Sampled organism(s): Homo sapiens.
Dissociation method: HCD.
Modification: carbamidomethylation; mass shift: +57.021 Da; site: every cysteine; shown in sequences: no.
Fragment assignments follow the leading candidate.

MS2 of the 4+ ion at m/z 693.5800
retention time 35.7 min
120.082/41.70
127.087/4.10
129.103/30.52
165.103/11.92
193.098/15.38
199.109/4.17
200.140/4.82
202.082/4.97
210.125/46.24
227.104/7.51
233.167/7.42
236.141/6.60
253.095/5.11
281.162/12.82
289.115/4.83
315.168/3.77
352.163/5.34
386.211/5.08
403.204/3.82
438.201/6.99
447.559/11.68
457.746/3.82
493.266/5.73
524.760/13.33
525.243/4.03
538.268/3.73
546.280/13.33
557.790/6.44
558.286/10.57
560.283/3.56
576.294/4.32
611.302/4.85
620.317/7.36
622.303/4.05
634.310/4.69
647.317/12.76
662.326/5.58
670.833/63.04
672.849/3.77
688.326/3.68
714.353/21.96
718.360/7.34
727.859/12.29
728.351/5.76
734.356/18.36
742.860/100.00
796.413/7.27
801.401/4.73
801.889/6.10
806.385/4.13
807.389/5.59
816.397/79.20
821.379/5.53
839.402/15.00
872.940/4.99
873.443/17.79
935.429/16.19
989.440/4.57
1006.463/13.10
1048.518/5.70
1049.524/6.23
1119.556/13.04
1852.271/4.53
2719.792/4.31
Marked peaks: [(386.21, "y3"), (457.75, "y8^2"), (493.27, "y9^2"), (557.79, "y10^2"), (622.30, "y11^2"), (670.83, "y12^2"), (447.56, "y12^3"), (714.35, "y13^2"), (742.86, "y14^2"), (816.40, "y15^2"), (872.94, "y16^2"), (620.32, "y17^3"), (796.41, "y7-NH3"), (662.33, "y12-NH3^2"), (734.36, "y14-NH3^2"), (807.39, "y15-H2O^2"), (199.11, "TP internal"), (202.08, "SN internal"), (227.10, "PE internal"), (289.12, "SSN internal"), (315.17, "SNL internal"), (438.20, "PPGGE internal"), (120.08, "imm(F)")]
Ranked matches:
1) [Acetyl]-MKPPGGESSNLFGSPEEATPSSRPNR 0.90
Error: -2.6 ppm
Share of listed intensity explained: 53%
Bonds covered: 11 of 25
Precursor neutral mass: 2770.291 Da